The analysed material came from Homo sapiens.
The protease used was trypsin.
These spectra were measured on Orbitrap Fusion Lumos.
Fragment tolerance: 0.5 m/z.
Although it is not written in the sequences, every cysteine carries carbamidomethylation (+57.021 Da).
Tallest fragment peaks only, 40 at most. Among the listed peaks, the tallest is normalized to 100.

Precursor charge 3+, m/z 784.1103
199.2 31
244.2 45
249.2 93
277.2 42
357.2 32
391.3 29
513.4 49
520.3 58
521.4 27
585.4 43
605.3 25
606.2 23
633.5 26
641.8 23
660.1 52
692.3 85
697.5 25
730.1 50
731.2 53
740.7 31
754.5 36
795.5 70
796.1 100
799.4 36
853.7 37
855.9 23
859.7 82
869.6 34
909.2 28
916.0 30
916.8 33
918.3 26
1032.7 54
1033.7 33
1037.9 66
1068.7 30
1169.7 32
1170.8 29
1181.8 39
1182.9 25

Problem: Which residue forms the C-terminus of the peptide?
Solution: L/I = leucine or isoleucine.

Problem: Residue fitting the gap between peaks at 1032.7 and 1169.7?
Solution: For a gap of 137.0, the match is histidine (H), with residue mass 137.1.

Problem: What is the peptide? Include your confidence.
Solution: YLNEIKPPIIHYDLKPGNIL [very strong]

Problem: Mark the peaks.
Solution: 513.4 y5; 754.5 y7; 869.6 y8; 1032.7 y9; 1169.7 y10; 585.4 y10++; 641.8 y11++; 795.5 y14++; 859.7 y15++; 916.0 y16++; 1037.9 y18++; 692.3 y18+++; 730.1 y19+++; 277.2 b2; 391.3 b3; 520.3 b4; 633.5 b5; 1068.7 b9; 1181.8 b10; 660.1 b11++; 799.4 b13++; 855.9 b14++; 740.7 b19+++; 249.2 a2; 605.3 y16-H2O+++ or a5; 521.4 b4 13C; 1033.7 y9 13C; 1170.8 y10 13C; 1182.9 b10 13C